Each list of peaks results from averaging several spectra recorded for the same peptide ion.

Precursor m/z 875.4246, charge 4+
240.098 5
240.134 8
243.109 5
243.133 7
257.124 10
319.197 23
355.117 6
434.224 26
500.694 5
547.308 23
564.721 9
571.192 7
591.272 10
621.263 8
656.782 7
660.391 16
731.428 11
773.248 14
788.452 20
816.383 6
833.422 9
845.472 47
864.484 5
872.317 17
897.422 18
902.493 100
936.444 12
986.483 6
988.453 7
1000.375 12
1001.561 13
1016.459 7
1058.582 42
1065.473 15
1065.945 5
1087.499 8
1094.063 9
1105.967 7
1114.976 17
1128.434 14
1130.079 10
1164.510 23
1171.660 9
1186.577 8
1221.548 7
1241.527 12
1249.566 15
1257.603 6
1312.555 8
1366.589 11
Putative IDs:
* GHC(+57.02)SESDVQQLAAESGDDRSVVIGVGGGALLDTAK, confident, 99%
Mods: carbamidomethylation on C3
Elemental formula: C143H236N44O56S
Theoretical neutral mass: 3497.6693 Da
Intensity explained: 76%
Organism: Escherichia coli
Stretches of unproven order: G1-C3, S4-E5, S6-D7, A13-D17, D18-V21, T33-K35
Annotation: y3+ 319.197; y4+ 434.224; y5+ 547.308; y6+ 660.391; y7+ 731.428; y8+ 788.452; y9+ 845.472; y10+ 902.493; y11+ 1001.561; y12+ 1058.582; y13+ 1171.660; y18++ 864.484; y23++ 1094.063; b3+ 355.117; b5+ 571.192; b7+ 773.248; b8+ 872.317; b9+ 1000.375; b9++ 500.694; b10+ 1128.434; b10++ 564.721; b11+ 1241.527; b11++ 621.263; b12+ 1312.555; b12++ 656.782; b21++ 1114.976; b22++ 1164.510; b24++ 1249.566; b21-H2O++ 1105.967; int(GGGA) 243.109; int(QQ) 257.124

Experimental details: Organism: Escherichia coli. Fragmentation = HCD.